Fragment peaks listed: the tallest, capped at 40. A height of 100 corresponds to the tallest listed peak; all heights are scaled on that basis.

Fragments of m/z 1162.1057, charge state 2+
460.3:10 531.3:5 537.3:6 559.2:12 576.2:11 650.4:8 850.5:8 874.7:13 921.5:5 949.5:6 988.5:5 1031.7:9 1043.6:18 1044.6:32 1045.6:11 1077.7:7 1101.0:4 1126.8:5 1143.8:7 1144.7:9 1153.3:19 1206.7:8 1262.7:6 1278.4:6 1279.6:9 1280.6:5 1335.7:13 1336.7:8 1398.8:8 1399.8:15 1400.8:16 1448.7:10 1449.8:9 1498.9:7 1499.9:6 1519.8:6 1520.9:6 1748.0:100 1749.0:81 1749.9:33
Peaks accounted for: 537.3: y_5 | 650.4: y_6 | 850.5: y_8 | 949.5: y_9 | 1077.7: y_10 | 1206.7: y_11 | 1335.7: y_12 | 1448.7: y_13 | 1519.8: y_14 | 1748.0: y_16 | 874.7: y_16 2+ | 576.2: b_5 | 988.5: b_9 | 460.3: b_4-NH3 | 559.2: b_5-NH3 | 1153.3: parent-H2O 2+ | 1336.7: y_12 M+1 | 1449.8: y_13 M+1 | 1520.9: y_14 M+1 | 1749.0: y_16 M+1
Candidate peptides:
1. QGQYVPMAIEEQVTVIYAGVK (near certain, 99%)
Mods: none
Formula: C105H167N25O32S
Calculated mass: 2322.1930 Da
Precursor error: +1.7 ppm
Explained intensity: 61%
Cleavages seen: 10 of 20
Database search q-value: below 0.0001
Measured neutral mass: 2322.197 Da
Stretches of unproven order: Q1-V5, P6-M7, T14-V15, Y17-K21

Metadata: Taxon: Magallana gigas. Protease used: trypsin. Low-resolution MS/MS; allow 0.5 m/z on fragment masses.